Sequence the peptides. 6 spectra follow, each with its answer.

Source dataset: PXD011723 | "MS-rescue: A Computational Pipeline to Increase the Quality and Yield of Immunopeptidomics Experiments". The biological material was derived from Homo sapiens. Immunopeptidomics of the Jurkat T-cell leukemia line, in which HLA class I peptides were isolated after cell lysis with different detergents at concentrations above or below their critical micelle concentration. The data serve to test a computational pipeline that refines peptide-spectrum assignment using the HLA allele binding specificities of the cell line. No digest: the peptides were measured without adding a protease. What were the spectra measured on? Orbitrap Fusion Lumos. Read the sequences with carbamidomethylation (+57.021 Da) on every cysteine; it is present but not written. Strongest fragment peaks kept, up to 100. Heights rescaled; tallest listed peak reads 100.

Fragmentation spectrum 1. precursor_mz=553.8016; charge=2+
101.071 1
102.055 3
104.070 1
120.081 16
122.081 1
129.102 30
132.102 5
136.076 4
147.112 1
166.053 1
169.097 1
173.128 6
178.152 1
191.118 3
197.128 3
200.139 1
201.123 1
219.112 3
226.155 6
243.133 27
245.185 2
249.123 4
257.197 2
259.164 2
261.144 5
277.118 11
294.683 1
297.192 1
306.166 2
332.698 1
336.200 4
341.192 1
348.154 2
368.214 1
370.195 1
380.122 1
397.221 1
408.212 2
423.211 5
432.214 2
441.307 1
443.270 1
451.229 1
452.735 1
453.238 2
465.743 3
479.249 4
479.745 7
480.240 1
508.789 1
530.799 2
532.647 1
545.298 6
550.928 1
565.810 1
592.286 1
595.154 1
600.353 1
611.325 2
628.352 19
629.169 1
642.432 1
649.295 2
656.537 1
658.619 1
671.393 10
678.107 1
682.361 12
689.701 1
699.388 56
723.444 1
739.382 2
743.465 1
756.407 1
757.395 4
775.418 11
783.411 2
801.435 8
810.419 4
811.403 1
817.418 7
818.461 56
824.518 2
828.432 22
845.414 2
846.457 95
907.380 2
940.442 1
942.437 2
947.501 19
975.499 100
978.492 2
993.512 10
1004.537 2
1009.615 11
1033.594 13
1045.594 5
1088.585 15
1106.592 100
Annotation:
- 101.071: imm Q
- 102.055: imm E
- 120.081: imm F
- 132.102: y1
- 191.118: int. AF-CO
- 219.112: int. AF
- 243.133: y2-H2O
- 249.123: int. FE-CO
- 261.144: y2
- 277.118: int. FE
- 306.166: b6-NH3^2
- 341.192: b7-H2O^2
- 348.154: int. AFE
- 408.212: y3
- 443.270: b4
- 479.249: y4
- 600.353: a6
- 611.325: b6-NH3
- 628.352: b6
- 671.393: a7
- 682.361: b7-NH3
- 699.388: b7
- 818.461: a8
- 846.457: b8
- 947.501: a9
- 975.499: b9
- 978.492: y9
- 1106.592: parent
First choice: KRASGQAFEL
Estimated probability: 0.99
Observed mass: 1105.589 Da

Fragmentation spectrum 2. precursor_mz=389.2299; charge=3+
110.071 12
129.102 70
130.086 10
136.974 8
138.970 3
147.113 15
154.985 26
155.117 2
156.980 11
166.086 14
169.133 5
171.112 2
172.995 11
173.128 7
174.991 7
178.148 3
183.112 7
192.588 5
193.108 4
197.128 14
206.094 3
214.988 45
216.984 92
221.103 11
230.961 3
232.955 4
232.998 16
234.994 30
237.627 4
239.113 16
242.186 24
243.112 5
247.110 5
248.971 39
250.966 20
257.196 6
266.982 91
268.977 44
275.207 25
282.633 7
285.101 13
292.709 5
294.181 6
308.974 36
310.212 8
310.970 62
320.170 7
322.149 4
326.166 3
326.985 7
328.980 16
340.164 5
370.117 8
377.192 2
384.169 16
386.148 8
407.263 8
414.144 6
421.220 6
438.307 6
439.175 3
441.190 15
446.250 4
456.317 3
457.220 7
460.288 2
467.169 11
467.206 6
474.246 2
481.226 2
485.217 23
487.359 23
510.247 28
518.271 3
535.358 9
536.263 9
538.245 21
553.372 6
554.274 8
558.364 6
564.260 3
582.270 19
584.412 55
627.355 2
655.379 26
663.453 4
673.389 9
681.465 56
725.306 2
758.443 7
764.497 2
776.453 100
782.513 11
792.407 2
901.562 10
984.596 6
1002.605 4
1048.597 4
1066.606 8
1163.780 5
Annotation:
- 110.071: imm H
- 129.102: y1-H2O
- 130.086: y1-NH3
- 147.113: y1
- 183.112: b2-CH4SO
- 192.588: b3^2
- 243.112: b4^2
- 247.110: b2
- 257.196: y2-H2O
- 275.207: y2
- 282.633: b5-H2O^2
- 292.709: y5^2
- 294.181: int. PPV
- 310.212: int. PVL
- 320.170: b3-CH4SO
- 340.164: b6^2
- 384.169: b3
- 386.148: int. M[Oxidation]HT
- 407.263: int. PPVL
- 421.220: b4-CH4SO
- 438.307: int. PVLK
- 457.220: a4
- 460.288: y8^2
- 467.206: b4-H2O
- 485.217: b4
- 487.359: y4
- 518.271: b5-CH4SO
- 535.358: int. PPVLK
- 554.274: a5
- 564.260: b5-H2O
- 582.270: b5
- 584.412: y5
- 681.465: y6
- 764.497: y7-H2O
- 782.513: y7
- 901.562: y8-H2O
- 1002.605: y9-CH4SO
- 1048.597: y9-H2O
- 1066.606: y9
First choice: VM[Oxidation]HTPPVLKK
Estimated probability: 0.99
Observed mass: 1164.668 Da

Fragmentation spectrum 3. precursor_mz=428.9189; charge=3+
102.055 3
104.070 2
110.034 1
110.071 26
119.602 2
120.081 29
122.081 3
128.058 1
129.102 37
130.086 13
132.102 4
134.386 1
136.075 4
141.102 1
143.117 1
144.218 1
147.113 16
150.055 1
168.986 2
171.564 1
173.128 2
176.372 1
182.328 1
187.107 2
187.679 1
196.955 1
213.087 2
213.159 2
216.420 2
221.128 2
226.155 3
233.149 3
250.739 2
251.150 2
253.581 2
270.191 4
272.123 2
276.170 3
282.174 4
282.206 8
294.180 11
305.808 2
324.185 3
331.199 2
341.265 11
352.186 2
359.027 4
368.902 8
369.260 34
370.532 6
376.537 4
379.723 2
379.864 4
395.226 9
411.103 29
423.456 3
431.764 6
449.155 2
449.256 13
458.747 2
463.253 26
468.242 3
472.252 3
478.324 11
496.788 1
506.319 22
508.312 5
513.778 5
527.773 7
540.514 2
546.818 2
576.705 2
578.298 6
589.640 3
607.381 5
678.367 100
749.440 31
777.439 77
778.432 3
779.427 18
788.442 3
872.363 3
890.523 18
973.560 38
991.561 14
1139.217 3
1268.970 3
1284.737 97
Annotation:
- 110.071: imm H
- 120.081: imm F
- 129.102: y1-H2O
- 130.086: y1-NH3
- 147.113: y1
- 213.159: int. IV
- 270.191: b2
- 272.123: int. GDV
- 276.170: y2-H2O
- 282.174: b5^2
- 294.180: y2
- 341.265: a3
- 369.260: b3
- 395.226: y3
- 458.747: y8^2
- 478.324: a4
- 506.319: b4
- 508.312: y4
- 607.381: y5
- 678.367: b6
- 749.440: a7
- 777.439: b7
- 779.427: y7
- 890.523: b8
- 973.560: b9-H2O
- 991.561: b9
- 1284.737: parent
First choice: RIVHGDVLTFK
Estimated probability: 0.99
Observed mass: 1283.735 Da

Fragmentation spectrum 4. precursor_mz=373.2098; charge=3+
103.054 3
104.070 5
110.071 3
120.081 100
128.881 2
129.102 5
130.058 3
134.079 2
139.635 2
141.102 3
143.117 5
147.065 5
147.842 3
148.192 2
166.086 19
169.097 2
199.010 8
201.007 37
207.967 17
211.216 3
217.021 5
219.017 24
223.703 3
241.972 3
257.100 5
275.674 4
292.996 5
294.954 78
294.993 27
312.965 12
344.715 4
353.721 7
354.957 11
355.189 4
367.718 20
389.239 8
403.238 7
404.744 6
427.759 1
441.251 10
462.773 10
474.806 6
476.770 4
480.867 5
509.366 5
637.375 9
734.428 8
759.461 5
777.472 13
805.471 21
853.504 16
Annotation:
- 120.081: imm F
- 141.102: a2
- 166.086: y1
- 169.097: b2
- 275.674: b5^2
- 367.718: b7^2
- 403.238: b8^2
- 476.770: b9^2
- 734.428: b7
- 777.472: a8
- 805.471: b8
First choice: APKRPPSAFF
Estimated probability: 0.98
Observed mass: 1116.608 Da

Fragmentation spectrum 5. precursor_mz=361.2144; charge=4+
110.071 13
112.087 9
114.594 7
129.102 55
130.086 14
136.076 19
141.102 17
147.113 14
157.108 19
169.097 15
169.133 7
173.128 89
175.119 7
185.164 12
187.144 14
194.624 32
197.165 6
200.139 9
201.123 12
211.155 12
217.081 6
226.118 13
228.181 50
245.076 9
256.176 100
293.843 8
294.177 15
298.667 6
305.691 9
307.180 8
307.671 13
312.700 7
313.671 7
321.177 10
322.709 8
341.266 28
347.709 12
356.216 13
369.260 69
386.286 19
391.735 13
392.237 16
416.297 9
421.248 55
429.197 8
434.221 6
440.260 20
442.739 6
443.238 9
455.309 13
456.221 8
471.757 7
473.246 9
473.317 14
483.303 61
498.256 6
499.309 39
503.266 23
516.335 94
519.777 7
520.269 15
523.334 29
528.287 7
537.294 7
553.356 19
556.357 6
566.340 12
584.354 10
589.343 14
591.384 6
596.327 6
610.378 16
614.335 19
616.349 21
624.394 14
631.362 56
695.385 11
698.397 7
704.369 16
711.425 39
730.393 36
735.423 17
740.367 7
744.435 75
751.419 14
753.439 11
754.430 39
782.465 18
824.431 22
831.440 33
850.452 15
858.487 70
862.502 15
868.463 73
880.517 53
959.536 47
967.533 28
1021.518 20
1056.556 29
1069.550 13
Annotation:
- 112.087: imm R-NH3
- 129.102: y1-H2O
- 130.086: y1-NH3
- 147.113: y1
- 228.181: a2
- 256.176: b2
- 307.180: y5-H2O^2
- 307.671: y5-NH3^2
- 341.266: a3
- 369.260: b3
- 455.309: a4
- 471.757: y8-NH3^2
- 483.303: b4
- 499.309: y4-NH3
- 516.335: y4
- 528.287: y9-H2O^2
- 537.294: y9^2
- 556.357: a5
- 566.340: b5-H2O
- 584.354: b5
- 614.335: y5-NH3
- 631.362: y5
- 698.397: b6
- 858.487: y7
- 959.536: y8
- 1056.556: y9-NH3
First choice: RVLNTNIDGRRK
Estimated probability: 0.99
Observed mass: 1440.828 Da

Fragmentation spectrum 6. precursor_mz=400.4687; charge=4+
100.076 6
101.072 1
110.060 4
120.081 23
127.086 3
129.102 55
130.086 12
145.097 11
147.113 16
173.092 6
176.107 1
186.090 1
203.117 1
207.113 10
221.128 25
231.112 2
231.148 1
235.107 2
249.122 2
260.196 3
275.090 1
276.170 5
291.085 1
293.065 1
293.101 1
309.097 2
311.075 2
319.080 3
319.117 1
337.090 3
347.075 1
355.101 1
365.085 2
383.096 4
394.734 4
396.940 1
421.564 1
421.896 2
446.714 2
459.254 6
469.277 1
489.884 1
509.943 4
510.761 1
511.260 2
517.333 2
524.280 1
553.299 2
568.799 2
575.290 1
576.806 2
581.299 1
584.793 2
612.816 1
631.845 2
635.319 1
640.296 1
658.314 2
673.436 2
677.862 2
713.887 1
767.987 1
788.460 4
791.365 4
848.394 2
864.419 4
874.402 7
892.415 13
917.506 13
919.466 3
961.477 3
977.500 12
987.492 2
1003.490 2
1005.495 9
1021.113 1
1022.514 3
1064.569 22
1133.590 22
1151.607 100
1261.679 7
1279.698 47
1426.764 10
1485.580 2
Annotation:
- 120.081: imm F
- 129.102: y1-H2O
- 130.086: y1-NH3
- 145.097: a2
- 147.113: y1
- 173.092: b2
- 207.113: int. SF-CO
- 221.128: int. TF-CO
- 231.112: int. TF-H2O
- 235.107: int. SF
- 249.122: int. TF
- 260.196: y2
- 276.170: int. FK
- 394.734: y7^2
- 459.254: y8^2
- 509.943: y13^3
- 517.333: y5
- 524.280: y9-NH3^2
- 631.845: y11-NH3^2
- 673.436: y6
- 713.887: y12^2
- 788.460: y7
- 917.506: y8
- 1064.569: y9
- 1133.590: y10-H2O
- 1151.607: y10
- 1261.679: y11-H2O
- 1279.698: y11
- 1426.764: y12
First choice: ATFKSFEDRVGTIK
Estimated probability: 0.99
Observed mass: 1597.846 Da